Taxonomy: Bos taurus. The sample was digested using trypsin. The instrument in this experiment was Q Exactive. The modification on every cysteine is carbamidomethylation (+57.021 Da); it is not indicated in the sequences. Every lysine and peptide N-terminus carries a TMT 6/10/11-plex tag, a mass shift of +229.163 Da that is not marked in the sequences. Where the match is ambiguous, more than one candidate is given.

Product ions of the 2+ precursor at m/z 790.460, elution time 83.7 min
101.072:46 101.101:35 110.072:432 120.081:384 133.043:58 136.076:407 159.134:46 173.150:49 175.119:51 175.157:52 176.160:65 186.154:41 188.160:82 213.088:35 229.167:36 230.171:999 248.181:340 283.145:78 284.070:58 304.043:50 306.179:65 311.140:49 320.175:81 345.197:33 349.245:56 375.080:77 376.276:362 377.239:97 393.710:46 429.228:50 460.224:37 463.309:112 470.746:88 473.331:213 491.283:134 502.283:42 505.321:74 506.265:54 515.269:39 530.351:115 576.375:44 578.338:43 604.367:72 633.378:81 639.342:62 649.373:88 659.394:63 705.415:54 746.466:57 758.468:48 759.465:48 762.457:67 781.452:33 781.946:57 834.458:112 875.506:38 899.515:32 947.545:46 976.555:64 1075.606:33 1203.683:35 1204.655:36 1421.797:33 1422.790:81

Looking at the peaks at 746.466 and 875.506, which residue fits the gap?
The residue mass of glutamate (E) is 129.043, which matches the gap of 129.040.

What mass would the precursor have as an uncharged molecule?
Taking the proton mass 1.00728 off the m/z and then multiplying by 2 gives 1578.905 Da.

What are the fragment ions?
y1 = 376.276, y2 = 505.321, y3 = 633.378, y4 = 746.466, y5 = 875.506, y6 = 976.555, y8 = 1203.683, b1 = 377.239, b2 = 491.283, b3 = 604.367, b4 = 705.415, b5 = 834.458, b6 = 947.545, b7 = 1075.606, b8 = 1204.655, a1 = 349.245, a3 = 576.375, parent-18^2+ = 781.452, parent-17^2+ = 781.946, Imm-Q = 101.072, Imm-F = 120.081, tag ion = 230.171

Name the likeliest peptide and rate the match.
FNLTEIQEK
Confidence: 99%
Other contenders: n/a
Further peaks fit a co-eluting peptide: ANSHFATAFYQHLADSK (3+, m/z 789.42): y2 = 463.309, b3 = 502.283, y3 = 578.338, b4 = 639.342, y4 = 649.373, y5 = 762.457, y6 = 899.515